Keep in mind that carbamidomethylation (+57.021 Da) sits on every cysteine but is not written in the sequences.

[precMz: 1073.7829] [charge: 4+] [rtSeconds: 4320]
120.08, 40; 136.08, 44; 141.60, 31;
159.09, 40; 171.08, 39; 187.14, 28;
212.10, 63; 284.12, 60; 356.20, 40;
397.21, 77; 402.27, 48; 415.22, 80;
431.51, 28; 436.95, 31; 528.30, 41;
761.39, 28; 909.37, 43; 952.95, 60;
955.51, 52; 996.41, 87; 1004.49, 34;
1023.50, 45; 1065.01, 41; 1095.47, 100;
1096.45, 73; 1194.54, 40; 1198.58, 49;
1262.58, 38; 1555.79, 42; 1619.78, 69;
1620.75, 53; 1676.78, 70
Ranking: {"EATLIPSSRPPASDFM[+15.9949]SSSLLIDIQPNTLVVSADQEM[+15.9949]SGR": "weak"}
Ions assigned: 909.37 [y8] | 996.41 [y9] | 1095.47 [y10] | 1194.54 [y11] | 1619.78 [y15] | 1620.75 [y30++] | 415.22 [b4] | 528.30 [b5] | 955.51 [b9] | 284.12 [b3-H2O] | 397.21 [b4-H2O] | 212.10 [internal PN] | 120.08 [imm. F]

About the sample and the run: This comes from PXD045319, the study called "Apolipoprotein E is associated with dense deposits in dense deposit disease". Sample: Homo sapiens. The study compares the glomerular proteome of two forms of C3 glomerulopathy, dense deposit disease and C3 glomerulonephritis, to explain why deposits appear dense only in dense deposit disease. Glomeruli were laser-microdissected from kidney biopsies of patient cases and controls and analysed by label-free LC-MS/MS. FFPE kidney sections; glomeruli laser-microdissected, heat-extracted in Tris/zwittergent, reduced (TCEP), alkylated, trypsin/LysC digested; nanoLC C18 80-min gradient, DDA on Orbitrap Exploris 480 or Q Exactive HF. Experimental condition: material: laser-microdissected glomeruli (FFPE kidney biopsy). Cleavage enzyme: trypsin.